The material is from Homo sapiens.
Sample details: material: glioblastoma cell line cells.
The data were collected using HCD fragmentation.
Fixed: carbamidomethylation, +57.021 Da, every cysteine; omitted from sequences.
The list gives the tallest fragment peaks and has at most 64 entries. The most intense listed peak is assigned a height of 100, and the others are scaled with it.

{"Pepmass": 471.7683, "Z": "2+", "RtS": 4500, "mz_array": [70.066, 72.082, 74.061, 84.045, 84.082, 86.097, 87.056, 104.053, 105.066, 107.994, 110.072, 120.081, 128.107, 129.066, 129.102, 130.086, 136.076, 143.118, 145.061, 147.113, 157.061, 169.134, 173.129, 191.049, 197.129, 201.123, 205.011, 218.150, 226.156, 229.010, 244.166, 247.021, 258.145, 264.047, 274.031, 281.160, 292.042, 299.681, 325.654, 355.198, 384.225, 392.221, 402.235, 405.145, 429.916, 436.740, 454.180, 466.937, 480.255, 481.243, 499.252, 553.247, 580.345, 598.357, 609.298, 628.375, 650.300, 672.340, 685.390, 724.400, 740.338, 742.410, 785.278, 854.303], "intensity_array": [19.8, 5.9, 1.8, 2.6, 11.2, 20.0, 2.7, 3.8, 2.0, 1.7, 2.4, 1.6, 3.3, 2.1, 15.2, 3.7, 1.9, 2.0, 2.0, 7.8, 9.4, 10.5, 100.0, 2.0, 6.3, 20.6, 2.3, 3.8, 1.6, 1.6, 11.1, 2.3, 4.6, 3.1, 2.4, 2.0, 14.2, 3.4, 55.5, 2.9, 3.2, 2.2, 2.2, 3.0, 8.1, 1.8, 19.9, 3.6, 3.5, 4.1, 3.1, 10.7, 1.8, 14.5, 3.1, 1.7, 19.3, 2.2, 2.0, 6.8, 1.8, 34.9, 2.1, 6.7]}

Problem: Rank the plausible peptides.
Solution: SIGSPVGTPK
Probability: 99%

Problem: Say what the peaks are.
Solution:
a2	173.129
y8	742.410
b2	201.123
immonium L/I	86.097
immonium P	70.066
y1-H2O	129.102
y6	598.357
immonium K-NH3	84.082
y2	244.166
internal PV-CO	169.134
y1	147.113
y8-H2O	724.400
internal PV	197.129
immonium V	72.082
b3	258.145
y1-NH3	130.086
y6²⁺	299.681
y4-H2O	384.225
internal IGSP	355.198
y4	402.235
internal GS	145.061
y7	685.390
immonium T	74.061
y6-H2O	580.345
y2-H2O	226.156

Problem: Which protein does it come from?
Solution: Homologous recombination OB-fold protein (HROB, Q8N3J3), residues 348 to 357.

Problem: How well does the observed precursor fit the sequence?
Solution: The m/z calculates to 471.7664, so the error is +4.1 ppm.

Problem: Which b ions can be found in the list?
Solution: b2 and b3.

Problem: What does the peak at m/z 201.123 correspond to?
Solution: The ion b2 accounts for m/z 201.123: the first 2 residues (SI), charge 1+.